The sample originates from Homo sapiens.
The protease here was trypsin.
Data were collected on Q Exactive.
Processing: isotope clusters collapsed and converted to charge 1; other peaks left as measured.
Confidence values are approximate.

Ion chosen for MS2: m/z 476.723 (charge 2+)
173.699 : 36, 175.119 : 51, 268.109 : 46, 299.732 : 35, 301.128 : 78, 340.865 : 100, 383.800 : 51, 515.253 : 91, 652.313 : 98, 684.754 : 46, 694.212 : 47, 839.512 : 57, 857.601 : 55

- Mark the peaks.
  652.313 = y5; 515.253 = y4; 301.128 = b2; 175.119 = y1

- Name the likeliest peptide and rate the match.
  YHHPQDR
Confidence in the match: 90%